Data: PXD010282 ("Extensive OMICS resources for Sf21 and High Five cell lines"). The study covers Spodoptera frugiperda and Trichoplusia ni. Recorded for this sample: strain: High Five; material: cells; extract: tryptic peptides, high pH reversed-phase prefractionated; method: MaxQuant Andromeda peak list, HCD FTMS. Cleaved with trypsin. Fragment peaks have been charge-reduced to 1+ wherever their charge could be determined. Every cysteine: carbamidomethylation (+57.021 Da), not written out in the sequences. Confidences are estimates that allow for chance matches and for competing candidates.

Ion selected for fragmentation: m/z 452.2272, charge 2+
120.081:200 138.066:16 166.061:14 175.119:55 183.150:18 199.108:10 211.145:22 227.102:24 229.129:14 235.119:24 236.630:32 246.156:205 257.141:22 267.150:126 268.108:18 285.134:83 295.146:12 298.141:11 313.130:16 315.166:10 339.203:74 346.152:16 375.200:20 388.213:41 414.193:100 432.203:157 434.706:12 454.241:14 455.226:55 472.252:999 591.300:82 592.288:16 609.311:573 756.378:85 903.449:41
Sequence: FFHPEAR
Confidence: very strong, 99%
Modified residues: none
Chemical formula: C43H58N12O10
Calculated monoisotopic mass: 902.4399 Da
Mass error: -0.0 ppm
Explained intensity: 92%
Order taken from the database: none
What each peak is: 175.119 [y1+ +R] | 246.156 [y2+ +A] | 375.200 [y3+ +E] | 472.252 [y4+ +P] | 236.630 [y4++] | 609.311 [y5+ +H] | 756.378 [y6+ +F] | 295.146 [b2+ +FF] | 432.203 [b3+ +H] | 229.129 [y2-NH3+] | 454.241 [y4-H2O+] | 455.226 [y4-NH3+] | 591.300 [y5-H2O+] | 592.288 [y5-NH3+] | 414.193 [b3-H2O+] | 267.150 [a2+] | 903.449 [precursor+] | 199.108 [internal PE-CO] | 227.102 [internal PE] | 235.119 [internal HP] | 257.141 [internal FH-CO] | 285.134 [internal FH] | 298.141 [internal PEA] | 120.081 [imm F]